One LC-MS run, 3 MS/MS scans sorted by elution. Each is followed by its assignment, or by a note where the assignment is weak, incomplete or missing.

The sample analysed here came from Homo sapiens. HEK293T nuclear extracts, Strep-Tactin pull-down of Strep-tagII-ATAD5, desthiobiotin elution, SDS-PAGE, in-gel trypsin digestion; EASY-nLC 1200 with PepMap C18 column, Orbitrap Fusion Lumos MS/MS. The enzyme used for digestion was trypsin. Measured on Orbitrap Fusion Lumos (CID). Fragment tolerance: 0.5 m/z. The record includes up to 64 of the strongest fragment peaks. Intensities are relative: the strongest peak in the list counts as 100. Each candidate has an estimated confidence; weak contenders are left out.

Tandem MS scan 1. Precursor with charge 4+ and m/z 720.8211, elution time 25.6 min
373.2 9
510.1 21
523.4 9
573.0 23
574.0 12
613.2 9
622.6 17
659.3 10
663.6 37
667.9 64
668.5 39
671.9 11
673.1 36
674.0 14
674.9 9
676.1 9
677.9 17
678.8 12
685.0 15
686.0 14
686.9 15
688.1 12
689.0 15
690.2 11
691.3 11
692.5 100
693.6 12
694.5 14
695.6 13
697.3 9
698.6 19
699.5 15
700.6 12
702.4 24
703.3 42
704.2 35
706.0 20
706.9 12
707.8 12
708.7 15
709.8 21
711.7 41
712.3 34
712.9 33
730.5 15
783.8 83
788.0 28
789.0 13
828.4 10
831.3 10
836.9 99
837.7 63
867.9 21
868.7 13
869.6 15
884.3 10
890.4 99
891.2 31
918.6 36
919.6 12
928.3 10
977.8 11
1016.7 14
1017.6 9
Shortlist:
#1 DPC(cam)C(cam)C(cam)RPVTC(cam)Q(deam)TTVC(cam)RPVTC(cam)VPR (85%)
Precursor mass error: +4.3 ppm | Matched intensity: 24% | Bond coverage: 8 of 22
Labelled peaks:
373.2,b3
523.4,b8²⁺
673.1,y11²⁺
788.0,y13²⁺
828.4,y7
836.9,y20³⁺
867.9,y14²⁺
890.4,y21³⁺
918.6,y15²⁺
928.3,b7-H2O
1016.7,y17²⁺

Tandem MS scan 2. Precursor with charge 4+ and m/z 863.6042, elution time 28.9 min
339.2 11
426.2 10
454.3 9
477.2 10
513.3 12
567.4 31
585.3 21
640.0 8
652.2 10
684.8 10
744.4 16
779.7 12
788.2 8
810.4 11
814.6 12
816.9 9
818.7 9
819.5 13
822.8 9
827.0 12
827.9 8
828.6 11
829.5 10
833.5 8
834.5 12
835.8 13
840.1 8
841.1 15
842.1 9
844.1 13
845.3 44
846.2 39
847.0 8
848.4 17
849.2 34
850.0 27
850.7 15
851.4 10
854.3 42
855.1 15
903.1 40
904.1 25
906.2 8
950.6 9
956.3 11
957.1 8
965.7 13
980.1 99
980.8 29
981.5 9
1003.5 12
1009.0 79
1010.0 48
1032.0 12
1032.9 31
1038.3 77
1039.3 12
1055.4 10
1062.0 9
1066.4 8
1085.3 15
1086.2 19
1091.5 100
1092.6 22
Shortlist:
#1 VSC(cam)HTTC(cam)YRPTC(cam)VISTC(cam)PR(cit)PLC(cam)C(cam)ASSC(cam)C(cam) (20%)
#2 VSC(cam)HTTC(cam)YR(cit)PTC(cam)VISTC(cam)PRPLC(cam)C(cam)ASSC(cam)C(cam) (10%)
#3 VSC(cam)HTTC(cam)YRPTC(cam)VISTC(cam)PRPLC(cam)C(cam)ASSC(cam)C(cam) with an M+1 precursor (5%)
Labelled peaks for the first candidate:
339.2,y2
426.2,y3
585.3,b5
684.8,y11²⁺
1091.5,b18²⁺

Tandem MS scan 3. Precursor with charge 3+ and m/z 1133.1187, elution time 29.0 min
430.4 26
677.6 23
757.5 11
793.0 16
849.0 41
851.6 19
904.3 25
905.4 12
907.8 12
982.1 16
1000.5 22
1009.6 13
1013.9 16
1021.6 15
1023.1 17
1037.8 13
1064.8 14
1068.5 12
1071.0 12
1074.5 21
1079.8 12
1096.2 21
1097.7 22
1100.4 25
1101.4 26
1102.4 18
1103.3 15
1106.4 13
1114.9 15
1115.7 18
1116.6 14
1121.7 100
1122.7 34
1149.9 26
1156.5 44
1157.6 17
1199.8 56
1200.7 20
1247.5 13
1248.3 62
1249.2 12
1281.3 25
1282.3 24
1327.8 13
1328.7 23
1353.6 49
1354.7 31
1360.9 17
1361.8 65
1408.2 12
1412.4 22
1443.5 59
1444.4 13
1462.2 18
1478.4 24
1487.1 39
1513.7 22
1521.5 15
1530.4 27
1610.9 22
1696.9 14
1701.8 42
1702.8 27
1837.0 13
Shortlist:
#1 VSC(triox)HTTC(cam)YRPAC(cam)VISTC(cam)PRPVC(cam)C(cam)ASSC(cam)C(cam) (85%)
Precursor mass error: -0.6 ppm | Matched intensity: 54% | Bond coverage: 14 of 27 | Species: Homo sapiens
Labelled peaks:
677.6,y11²⁺
757.5,y12²⁺
849.0,b14²⁺
851.6,y14²⁺
904.3,y7
905.4,y7 iso1
907.8,y15²⁺ or y22³⁺
1000.5,b8
1023.1,b17²⁺
1037.8,y17²⁺
1100.4,y9
1121.7,y19²⁺
1149.9,b19²⁺
1156.5,b9
1157.6,b9 iso1
1199.8,y20²⁺
1247.5,b21²⁺
1281.3,y21²⁺
1327.8,b22²⁺
1353.6,y11
1354.7,y11 iso1
1443.5,b24²⁺
1462.2,y24²⁺
1487.1,b25²⁺
1513.7,y12
1530.4,b26²⁺
1696.9,b14
1701.8,y14
1702.8,y14 iso1